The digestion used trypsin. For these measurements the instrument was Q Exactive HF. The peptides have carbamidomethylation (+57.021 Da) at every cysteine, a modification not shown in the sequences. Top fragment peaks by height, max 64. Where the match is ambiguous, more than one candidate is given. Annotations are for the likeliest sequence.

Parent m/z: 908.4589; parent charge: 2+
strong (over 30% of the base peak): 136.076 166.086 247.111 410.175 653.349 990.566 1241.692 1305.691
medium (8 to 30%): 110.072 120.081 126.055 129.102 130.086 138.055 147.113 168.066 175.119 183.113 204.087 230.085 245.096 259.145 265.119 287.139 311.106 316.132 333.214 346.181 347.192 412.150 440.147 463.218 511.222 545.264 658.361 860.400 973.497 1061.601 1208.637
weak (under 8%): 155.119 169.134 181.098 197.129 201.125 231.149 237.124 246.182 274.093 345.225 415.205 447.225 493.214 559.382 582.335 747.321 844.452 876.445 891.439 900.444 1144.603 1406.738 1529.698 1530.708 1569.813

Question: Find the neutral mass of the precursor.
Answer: That works out to 1814.903 Da: (m/z − 1.00728) × 2.

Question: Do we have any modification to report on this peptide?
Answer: Affirmative: oxidation on M2 and oxidation on M6.

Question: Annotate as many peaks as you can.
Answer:
- y(1) +K, 147.113
- y(2) +V, 246.182
- y(3) +S, 333.214
- y(5) +LI, 559.382
- y(9), 990.566
- y(10) +A, 1061.601
- y(11) +M(+15.99), 1208.637
- y(12) +P, 1305.691
- y(12)^2, 653.349
- y(13) +T, 1406.738
- y(14) +Y, 1569.813
- b(2) +VM(+15.99), 247.111
- b(3) +Y, 410.175
- b(4) +T, 511.222
- y(1)-18, 129.102
- y(1)-17, 130.086
- y(12)-64, 1241.692
- b(2)-64, 183.113
- b(4)-64, 447.225
- b(4)-18, 493.214
- int(IS), 201.125
- int(YT-28), 237.124
- int(PM(+15.99)), 245.096
- int(YT), 265.119
- int(M(+15.99)Y), 311.106
- int(PM(+15.99)A), 316.132
- int(PGNYLI), 658.361
- immonium Y, 136.076

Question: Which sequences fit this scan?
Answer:
* VM(+15.99)YTPM(+15.99)APGNYLISVK [99%]

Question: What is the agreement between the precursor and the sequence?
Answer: The error is +4.7 ppm relative to the theoretical m/z of 908.4546.

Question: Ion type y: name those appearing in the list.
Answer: y1, y2, y3, y5, y9, y10, y11, y12, y13 and y14.